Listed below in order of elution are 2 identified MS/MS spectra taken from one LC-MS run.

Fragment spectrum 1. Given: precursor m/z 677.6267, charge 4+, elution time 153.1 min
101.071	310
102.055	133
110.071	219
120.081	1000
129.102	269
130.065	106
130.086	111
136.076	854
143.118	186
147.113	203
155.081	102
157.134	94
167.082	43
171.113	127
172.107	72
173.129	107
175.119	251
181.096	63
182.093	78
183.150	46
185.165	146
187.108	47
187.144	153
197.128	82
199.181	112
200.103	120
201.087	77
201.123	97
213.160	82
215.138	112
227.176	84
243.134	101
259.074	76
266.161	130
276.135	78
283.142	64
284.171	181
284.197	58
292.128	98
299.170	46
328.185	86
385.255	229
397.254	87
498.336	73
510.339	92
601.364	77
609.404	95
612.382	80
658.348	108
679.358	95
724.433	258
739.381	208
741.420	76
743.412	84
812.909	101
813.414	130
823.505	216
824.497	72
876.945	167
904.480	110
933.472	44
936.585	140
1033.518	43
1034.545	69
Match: QAVYQQVYRPVYFQLVDVLLHK isolated at M+1
Probability: 90%
Chemical formula: C129H196N32O32
Source protein: Importin-13 (IPO13, O94829)
Fragment ions: a1 (101.07) | imm H (110.07) | imm F (120.08) | y1-H2O (129.10) | y1-NH3 (130.09) | imm Y (136.08) | int. AV-CO (143.12) | y1 (147.11) | int. AV (171.11) | a2 (172.11) | b2-H2O (182.09) | int. LV-CO (185.17) | int. PV (197.13) | int. LL-CO (199.18) | b2 (200.10) | int. LV (213.16) | int. LL (227.18) | y2-H2O (266.16) | int. FQ (276.14) | y2 (284.17) | int. YQ (292.13) | b3 (299.17) | int. LVD (328.19) | y3 (397.25) | y4 (510.34) | y5 (609.40) | b11-NH3++ (658.35) | y6 (724.43) | b12-H2O++ (739.38) | b13-H2O++ (812.91) | b13-NH3++ (813.41) | y7 (823.51) | b14-H2O++ (876.95) | y8 (936.59)

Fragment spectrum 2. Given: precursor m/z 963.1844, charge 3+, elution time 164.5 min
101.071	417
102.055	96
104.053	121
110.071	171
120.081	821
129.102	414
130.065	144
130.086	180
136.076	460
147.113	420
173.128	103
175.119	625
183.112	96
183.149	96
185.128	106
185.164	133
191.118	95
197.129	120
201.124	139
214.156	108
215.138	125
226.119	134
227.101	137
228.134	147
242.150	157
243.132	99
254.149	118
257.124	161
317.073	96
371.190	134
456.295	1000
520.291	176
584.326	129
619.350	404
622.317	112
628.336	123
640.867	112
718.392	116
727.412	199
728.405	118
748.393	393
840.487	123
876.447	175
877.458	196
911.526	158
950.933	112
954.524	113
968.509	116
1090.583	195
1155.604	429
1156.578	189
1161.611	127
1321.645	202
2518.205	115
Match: TRQLEVLAQQIATLC[+57.0215]ATLQEYPAIR isolated at M+1
Probability: 85%
Chemical formula: C126H212N36O39S
Source protein: Syntaxin-binding protein 2 (STXBP2, Q15833)
Fragment ions: imm Q (101.07) | imm E (102.06) | imm Y (136.08) | y1 (175.12) | int. LA (185.13) | int. TL-H2O (197.13) | int. TL (215.14) | int. QL (242.15) | int. LE (243.13) | int. QQ (257.12) | int. QLE (371.19) | y4 (456.30) | b9++ (520.29) | b10++ (584.33) | y5 (619.35) | b5 (628.34) | b11++ (640.87) | b13-NH3++ (718.39) | b6 (727.41) | y6 (748.39) | b7 (840.49) | y7 (876.45) | y7 isotope (877.46) | b8 (911.53) | y9 (1090.58) | y10 (1161.61) | y11 (1321.65)

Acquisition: This sample is of Homo sapiens origin. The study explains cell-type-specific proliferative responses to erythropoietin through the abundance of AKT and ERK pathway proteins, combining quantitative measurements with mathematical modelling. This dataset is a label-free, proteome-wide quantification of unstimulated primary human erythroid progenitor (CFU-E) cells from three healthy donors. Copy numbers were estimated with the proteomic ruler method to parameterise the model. Conditions of this sample: strain: primary erythroid progenitor (CFU-E) cells; material: whole cell lysate; clinical group: healthy donor; treatment: unstimulated, growth factor deprived; method: label-free LC-MS/MS, Q Exactive. Proteins were subjected to digestion with trypsin. Peptide fragmentation: HCD.